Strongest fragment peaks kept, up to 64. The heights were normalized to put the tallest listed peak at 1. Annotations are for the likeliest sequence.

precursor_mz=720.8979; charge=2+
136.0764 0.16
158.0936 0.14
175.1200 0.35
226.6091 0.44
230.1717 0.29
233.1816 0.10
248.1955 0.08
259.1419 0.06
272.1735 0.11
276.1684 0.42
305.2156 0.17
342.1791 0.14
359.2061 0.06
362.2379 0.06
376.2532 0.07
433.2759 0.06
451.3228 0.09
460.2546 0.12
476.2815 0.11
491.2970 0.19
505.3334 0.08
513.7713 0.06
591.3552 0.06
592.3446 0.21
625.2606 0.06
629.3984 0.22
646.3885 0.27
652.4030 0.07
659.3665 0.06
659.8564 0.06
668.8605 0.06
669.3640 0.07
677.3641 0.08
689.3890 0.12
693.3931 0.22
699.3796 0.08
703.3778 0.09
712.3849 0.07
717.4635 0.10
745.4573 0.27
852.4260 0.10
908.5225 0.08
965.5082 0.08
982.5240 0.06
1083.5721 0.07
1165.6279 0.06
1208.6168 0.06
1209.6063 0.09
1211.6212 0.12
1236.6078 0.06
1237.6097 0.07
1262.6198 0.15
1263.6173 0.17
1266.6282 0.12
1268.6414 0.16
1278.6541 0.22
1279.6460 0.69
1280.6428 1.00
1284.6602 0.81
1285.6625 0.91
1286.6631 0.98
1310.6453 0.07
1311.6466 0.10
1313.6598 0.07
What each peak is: 175.1200: y1 +R, 276.1684: y2 +T, 852.4260: y7, 965.5082: y8 +L, 362.2379: b1 +[TMTpro]-G, 476.2815: b2 +N, 646.3885: b4 +LG, 745.4573: b5 +V, 908.5225: b6 +Y, 1165.6279: b8 +QE, 158.0936: y1-NH3, 259.1419: y2-NH3, 717.4635: a5, 712.3849: precursor-NH3++, 136.0764: immonium Y, 305.2156: intact tag
Possible identities:
1) [TMTpro]-GNLGVYQETR, probability 99%
Modified residues: a TMTpro tag on the N-terminus
Calculated monoisotopic mass: 1439.7693 Da
Precursor error: +8.3 ppm
Matched intensity: 21%
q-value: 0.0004
Source protein: CD2 antigen cytoplasmic tail-binding protein 2 (Cd2bp2, Q9CWK3)
Location: 214-223
Order not fixed by the main ion series: Q7-E8

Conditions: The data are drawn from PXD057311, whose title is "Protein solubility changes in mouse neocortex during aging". This one is from Mus musculus. Recorded for this sample: run type: fraction series; material: neocortex; fraction: basic pH fraction 64. Cleaved with trypsin. Fragmentation by HCD; spectra measured on Orbitrap Exploris 480.